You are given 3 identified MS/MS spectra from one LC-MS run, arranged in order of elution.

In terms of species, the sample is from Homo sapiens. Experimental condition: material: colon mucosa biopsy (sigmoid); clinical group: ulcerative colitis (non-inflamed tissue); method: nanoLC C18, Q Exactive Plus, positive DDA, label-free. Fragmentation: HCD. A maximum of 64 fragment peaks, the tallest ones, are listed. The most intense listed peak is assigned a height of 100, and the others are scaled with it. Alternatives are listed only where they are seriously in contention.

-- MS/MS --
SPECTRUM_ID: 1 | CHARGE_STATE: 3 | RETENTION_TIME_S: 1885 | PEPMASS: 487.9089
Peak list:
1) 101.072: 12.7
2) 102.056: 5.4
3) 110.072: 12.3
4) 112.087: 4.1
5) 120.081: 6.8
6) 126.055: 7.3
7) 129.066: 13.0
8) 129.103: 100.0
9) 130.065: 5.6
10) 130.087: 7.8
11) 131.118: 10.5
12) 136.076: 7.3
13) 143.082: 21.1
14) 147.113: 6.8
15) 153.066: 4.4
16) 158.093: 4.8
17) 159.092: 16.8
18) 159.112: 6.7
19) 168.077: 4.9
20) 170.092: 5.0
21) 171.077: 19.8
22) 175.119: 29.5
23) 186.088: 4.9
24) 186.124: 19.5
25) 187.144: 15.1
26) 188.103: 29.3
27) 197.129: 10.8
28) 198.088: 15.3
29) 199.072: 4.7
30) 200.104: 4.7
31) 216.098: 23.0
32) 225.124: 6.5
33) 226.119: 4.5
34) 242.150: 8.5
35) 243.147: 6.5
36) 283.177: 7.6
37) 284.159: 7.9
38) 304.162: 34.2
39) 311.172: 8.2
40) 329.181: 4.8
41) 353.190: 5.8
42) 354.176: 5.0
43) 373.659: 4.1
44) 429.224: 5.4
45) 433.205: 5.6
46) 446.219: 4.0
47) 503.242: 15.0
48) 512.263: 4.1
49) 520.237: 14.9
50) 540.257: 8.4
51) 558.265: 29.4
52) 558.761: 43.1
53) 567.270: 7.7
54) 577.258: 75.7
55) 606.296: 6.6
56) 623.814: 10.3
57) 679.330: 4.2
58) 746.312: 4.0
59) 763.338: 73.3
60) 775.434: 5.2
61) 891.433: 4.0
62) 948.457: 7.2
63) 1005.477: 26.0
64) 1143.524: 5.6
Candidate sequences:
1. NTLQGGKWGSEER 99%
Source protein: Galectin-4 (LGALS4, P56470)
Protein positions: 77-89
Annotated peaks:
- 101.072: imm. Q
- 102.056: imm. E
- 112.087: imm. R-NH3
- 158.093: y1-NH3
- 159.092: imm. W
- 175.119: y1
- 186.088: internal-QG
- 186.124: internal-GK
- 188.103: a2
- 198.088: b2-H2O
- 199.072: b2-NH3
- 216.098: b2
- 242.150: internal-LQ
- 243.147: internal-GGK
- 304.162: y2
- 311.172: b3-H2O
- 329.181: b3
- 373.659: y6-NH3²⁺
- 429.224: internal-GGKW
- 433.205: y3
- 446.219: y7²⁺
- 503.242: y9²⁺
- 520.237: y4
- 558.265: y10-H2O²⁺
- 558.761: y10-NH3²⁺
- 567.270: y10²⁺
- 577.258: y5
- 623.814: y11²⁺
- 746.312: y6-NH3
- 763.338: y6
- 891.433: y7
- 948.457: y8
- 1005.477: y9

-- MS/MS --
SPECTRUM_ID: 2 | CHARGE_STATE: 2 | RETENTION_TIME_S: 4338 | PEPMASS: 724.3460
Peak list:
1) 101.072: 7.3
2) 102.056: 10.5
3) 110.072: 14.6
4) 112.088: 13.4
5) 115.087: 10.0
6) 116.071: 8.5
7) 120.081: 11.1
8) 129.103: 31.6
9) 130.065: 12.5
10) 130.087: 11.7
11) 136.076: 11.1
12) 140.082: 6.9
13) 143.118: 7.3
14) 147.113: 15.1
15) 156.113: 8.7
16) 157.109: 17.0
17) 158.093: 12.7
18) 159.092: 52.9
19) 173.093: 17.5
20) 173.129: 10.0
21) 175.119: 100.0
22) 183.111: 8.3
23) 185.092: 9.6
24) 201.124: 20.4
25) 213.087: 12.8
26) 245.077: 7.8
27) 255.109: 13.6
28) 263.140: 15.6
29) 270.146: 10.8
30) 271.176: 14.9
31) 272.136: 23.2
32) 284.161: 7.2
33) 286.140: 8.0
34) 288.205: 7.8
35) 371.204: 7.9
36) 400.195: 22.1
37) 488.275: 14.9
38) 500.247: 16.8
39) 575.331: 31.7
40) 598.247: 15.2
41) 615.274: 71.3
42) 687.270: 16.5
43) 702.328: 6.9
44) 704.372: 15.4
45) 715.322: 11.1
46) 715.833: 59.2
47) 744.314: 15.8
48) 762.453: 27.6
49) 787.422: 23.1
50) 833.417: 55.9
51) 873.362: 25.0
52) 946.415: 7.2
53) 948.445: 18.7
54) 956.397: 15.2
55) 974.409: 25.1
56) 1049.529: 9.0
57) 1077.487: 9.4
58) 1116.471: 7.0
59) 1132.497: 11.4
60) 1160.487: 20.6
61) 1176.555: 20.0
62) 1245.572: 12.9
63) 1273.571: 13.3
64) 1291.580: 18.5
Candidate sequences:
1. RDVEDEETWIR 99%
Source protein: Spectrin alpha chain, non-erythrocytic 1 (SPTAN1, Q13813)
Protein positions: 791-801
Annotated peaks:
- 102.056: imm. E
- 112.088: imm. R-NH3
- 157.109: y1-H2O
- 158.093: y1-NH3
- 159.092: imm. W
- 175.119: y1
- 245.077: internal-ED
- 255.109: b2-NH3
- 271.176: y2-NH3
- 272.136: b2
- 288.205: y2
- 371.204: b3
- 500.247: b4
- 575.331: y4
- 598.247: b5-NH3
- 615.274: b5
- 704.372: y5
- 715.833: precursor-NH3²⁺
- 744.314: b6
- 833.417: y6
- 873.362: b7
- 946.415: a8
- 948.445: y7
- 956.397: b8-H2O
- 974.409: b8
- 1077.487: y8
- 1132.497: a9
- 1160.487: b9
- 1176.555: y9
- 1245.572: a10
- 1273.571: b10
- 1291.580: y10

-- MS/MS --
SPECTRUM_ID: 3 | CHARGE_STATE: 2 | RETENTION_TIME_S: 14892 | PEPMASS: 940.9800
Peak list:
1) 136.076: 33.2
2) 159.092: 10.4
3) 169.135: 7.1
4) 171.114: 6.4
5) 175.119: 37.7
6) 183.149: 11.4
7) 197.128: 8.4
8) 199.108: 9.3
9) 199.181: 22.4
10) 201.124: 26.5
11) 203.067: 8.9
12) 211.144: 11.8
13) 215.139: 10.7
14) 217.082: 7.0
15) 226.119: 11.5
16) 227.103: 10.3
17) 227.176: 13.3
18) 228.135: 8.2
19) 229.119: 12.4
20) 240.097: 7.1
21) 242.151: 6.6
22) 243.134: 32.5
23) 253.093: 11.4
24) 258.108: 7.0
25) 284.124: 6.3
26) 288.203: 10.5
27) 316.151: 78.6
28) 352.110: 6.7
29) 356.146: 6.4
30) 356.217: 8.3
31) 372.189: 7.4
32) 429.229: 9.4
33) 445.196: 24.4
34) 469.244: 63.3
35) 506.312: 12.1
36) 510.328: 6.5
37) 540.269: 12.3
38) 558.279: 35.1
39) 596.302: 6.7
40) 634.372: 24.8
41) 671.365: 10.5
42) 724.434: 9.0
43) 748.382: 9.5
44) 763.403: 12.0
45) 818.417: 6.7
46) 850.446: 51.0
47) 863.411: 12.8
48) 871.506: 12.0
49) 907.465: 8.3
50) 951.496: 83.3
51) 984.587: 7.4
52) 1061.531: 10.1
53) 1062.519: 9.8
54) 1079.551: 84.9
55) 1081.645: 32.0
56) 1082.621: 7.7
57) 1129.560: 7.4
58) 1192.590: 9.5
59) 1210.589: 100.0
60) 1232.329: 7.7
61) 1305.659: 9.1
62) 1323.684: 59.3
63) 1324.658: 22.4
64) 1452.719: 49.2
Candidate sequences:
1. SDLIELMQTSEQAFLR 99%
Source protein: Unconventional myosin-If (MYO1F, O00160)
Protein positions: 526-541
Annotated peaks:
- 175.119: y1
- 199.181: internal-LI-CO
- 201.124: internal-DL-CO
- 203.067: b2
- 215.139: internal-IE-CO
- 217.082: internal-SE
- 227.176: internal-LI
- 229.119: internal-DL
- 240.097: internal-EQ-H2O
- 243.134: internal-IE
- 258.108: internal-EQ
- 288.203: y2
- 316.151: b3
- 356.217: internal-LIE
- 429.229: b4
- 506.312: y4
- 558.279: b5
- 634.372: y5
- 671.365: b6
- 763.403: y6
- 850.446: y7
- 951.496: y8
- 1061.531: y9-H2O
- 1062.519: y9-NH3
- 1079.551: y9
- 1192.590: y10-H2O
- 1210.589: y10
- 1305.659: y11-H2O
- 1323.684: y11
- 1452.719: y12